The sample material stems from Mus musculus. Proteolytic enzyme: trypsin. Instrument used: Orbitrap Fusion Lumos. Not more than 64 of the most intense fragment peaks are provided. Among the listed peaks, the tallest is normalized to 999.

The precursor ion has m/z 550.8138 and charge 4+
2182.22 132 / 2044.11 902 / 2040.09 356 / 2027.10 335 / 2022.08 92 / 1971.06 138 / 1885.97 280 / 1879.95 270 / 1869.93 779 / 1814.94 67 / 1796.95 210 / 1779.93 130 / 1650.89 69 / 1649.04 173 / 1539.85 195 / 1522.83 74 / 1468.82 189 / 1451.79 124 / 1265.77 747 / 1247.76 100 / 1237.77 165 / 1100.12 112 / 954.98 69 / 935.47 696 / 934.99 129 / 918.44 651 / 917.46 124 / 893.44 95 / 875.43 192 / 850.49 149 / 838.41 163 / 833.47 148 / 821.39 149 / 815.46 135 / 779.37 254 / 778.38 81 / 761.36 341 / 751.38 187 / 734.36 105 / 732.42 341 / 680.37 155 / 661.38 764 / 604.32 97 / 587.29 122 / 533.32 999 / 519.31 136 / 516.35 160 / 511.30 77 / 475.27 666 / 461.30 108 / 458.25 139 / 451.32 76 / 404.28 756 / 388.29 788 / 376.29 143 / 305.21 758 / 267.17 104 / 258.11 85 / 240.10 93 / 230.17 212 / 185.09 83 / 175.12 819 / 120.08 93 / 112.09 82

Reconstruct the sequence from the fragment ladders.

Neutral precursor mass: 2199.226 Da, from m/z 550.8138 at charge 4+.

y series | from C-terminus | start H2O + H+ (19.018):
y1 175.12: +156.10 = R
y? 475.27: +300.15 = an unread stretch
y? 604.32: +129.05 = E
y? 751.38: +147.06 = F
y? 838.41: +87.03 = S
y? 935.47: +97.06 = P
y? 1468.82: +533.35 = a gap that fits K(+304.21) + T (order open)
y? 1539.85: +71.03 = A
y? 1796.95: +257.10 = a gap that fits A + W, or E + Q (order open)
Remainder from the last y ion to MH+: 403.28 = V with the terminal +304.21

b series, read from the N-terminus, beginning at a proton (1.007):
b1 404.28: +403.27 = V with the terminal +304.21
b2 533.32: +129.04 = E
b3 661.38: +128.06 = Q
b4 732.42: +71.04 = A
b5 833.47: +101.05 = T
b6 1265.77: +432.30 = K(+304.21)

That gives (tmtpro)-VEQATK(tmtpro)PSFE{300.15}R; these steps do not settle the rest.

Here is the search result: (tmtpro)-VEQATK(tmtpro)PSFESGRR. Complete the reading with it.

300.15 = SGR (calculated 300.155)
Calculated mass 2199.226 Da; observed 2199.226 Da.

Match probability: 99%
Fragment matches: 112.09 is imm(R-NH3); 120.08 is imm(F); 175.12 is y1; 185.09 is int. PS; 240.10 is int. EQ-H2O; 258.11 is int. EQ; 305.21 is cleaved tag; 376.29 is a1; 404.28 is b1; 458.25 is y4-NH3; 475.27 is y4; 533.32 is b2; 587.29 is y5-NH3; 604.32 is y5; 661.38 is b3; 732.42 is b4; 734.36 is y6-NH3; 751.38 is y6; 815.46 is b5-H2O; 821.39 is y7-NH3; 833.47 is b5; 838.41 is y7; 917.46 is y8-H2O; 918.44 is y8-NH3; 935.47 is y8; 1237.77 is a6; 1247.76 is b6-H2O; 1265.77 is b6; 1451.79 is y10-NH3; 1468.82 is y10; 1522.83 is y11-NH3; 1539.85 is y11; 1650.89 is y12-NH3; 1779.93 is y13-NH3; 1796.95 is y13